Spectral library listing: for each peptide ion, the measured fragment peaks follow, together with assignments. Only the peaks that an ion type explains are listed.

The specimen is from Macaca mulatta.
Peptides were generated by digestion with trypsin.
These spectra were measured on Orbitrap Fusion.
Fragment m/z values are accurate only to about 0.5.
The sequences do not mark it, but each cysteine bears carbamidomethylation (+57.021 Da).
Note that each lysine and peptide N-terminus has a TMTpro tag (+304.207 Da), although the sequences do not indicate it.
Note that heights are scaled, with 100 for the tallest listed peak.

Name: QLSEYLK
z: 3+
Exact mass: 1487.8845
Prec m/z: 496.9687
282.70 <3> <y2++> / 364.23 <6> <y3++> / 372.77 <2> <b4-H2O++> / 451.35 <77> <y1> / 463.29 <36> <b5++>
491.32 <2> <parent-H2O+++> / 519.82 <100> <b6++> / 564.44 <19> <y2> / 762.52 <16> <b4> / 763.47 <5> <b4 13C>
925.47 <16> <b5>
Estimated probability: 0.98

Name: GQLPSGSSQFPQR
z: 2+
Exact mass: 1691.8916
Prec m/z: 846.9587
362.33 <6> <b1> / 400.23 <6> <y3> / 462.30 <3> <a2> / 490.29 <27> <b2> / 530.24 <2> <y4-NH3>
547.33 <7> <y4> / 575.40 <19> <a3> / 602.35 <3> <y11++> / 603.40 <53> <b3> / 675.38 <2> <y5>
762.37 <4> <y6> / 787.36 <3> <b5> / 906.44 <6> <y8> / 931.52 <3> <b7> / 993.55 <5> <y9>
1000.51 <2> <b8-H2O> / 1090.59 <100> <y10> / 1091.46 <9> <y10 13C> / 1146.61 <11> <b9> / 1203.66 <21> <y11>
1204.59 <2> <y11 13C> / 1265.65 <2> <a10> / 1293.70 <29> <b10> / 1331.67 <8> <y12> / 1518.76 <7> <b12>
1519.76 <2> <b12 13C>
Estimated probability: 0.99

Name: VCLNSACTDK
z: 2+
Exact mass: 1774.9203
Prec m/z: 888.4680
404.31 <25> <b1> / 451.34 <52> <y1> / 452.32 <4> <y1 13C> / 564.34 <15> <b2> / 565.33 <5> <b2 13C>
566.41 <12> <y2> / 667.45 <20> <y3> / 677.46 <20> <b3> / 791.53 <36> <b4> / 827.41 <33> <y4>
828.44 <9> <y4 13C> / 878.53 <10> <b5> / 879.57 <23> <parent-H2O++> / 898.47 <12> <y5> / 931.49 <4> <b6-H2O>
949.59 <26> <b6> / 950.54 <5> <b6 13C> / 985.58 <24> <y6> / 986.61 <4> <y6 13C> / 1099.61 <33> <y7>
1100.69 <6> <y7 13C> / 1109.63 <11> <b7> / 1110.64 <6> <b7 13C> / 1210.65 <12> <b8> / 1211.60 <5> <b8 13C>
1212.70 <15> <y8> / 1213.65 <5> <y8 13C> / 1308.62 <5> <b9-NH3> / 1325.70 <100> <b9> / 1326.76 <30> <b9 13C>
1355.67 <5> <y9-NH3> / 1372.75 <74> <y9> / 1373.71 <19> <y9 13C>
Estimated probability: 0.99

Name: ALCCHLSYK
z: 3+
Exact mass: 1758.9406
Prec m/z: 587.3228
451.36 <31> <y1> / 452.39 <8> <y1 13C> / 473.77 <64> <b5++> / 530.30 <52> <b6++> / 573.85 <35> <b7++>
581.37 <32> <parent-H2O+++> / 614.42 <40> <y2> / 615.46 <13> <y2 13C> / 631.39 <7> <b3-H2O> / 649.35 <7> <b3>
655.39 <13> <b8++> / 701.53 <100> <y3> / 702.47 <35> <y3 13C> / 809.51 <13> <b4> / 814.64 <26> <y4>
815.50 <11> <y4 13C>
Estimated probability: 0.98

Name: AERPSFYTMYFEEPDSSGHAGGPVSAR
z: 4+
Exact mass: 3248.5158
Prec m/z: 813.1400
529.35 <9> <y5> / 541.77 <34> <y12++> / 586.33 <18> <y6> / 643.33 <100> <y7> / 644.32 <42> <y7 13C>
647.81 <61> <y14++> / 694.34 <19> <b9++> / 714.38 <83> <y8> / 715.41 <34> <y8 13C> / 775.94 <29> <b10++>
846.39 <37> <b19+++> / 849.36 <16> <b11++> / 850.42 <17> <y17++> / 851.45 <20> <y9> / 852.44 <8> <y9 13C>
908.43 <30> <y10> / 914.41 <41> <b12++> / 978.50 <73> <b13++> / 995.44 <9> <y11> / 1084.97 <33> <b15++>
1200.03 <14> <b18++> / 1294.63 <20> <y14> / 1295.57 <17> <y14 13C>
Estimated probability: 0.99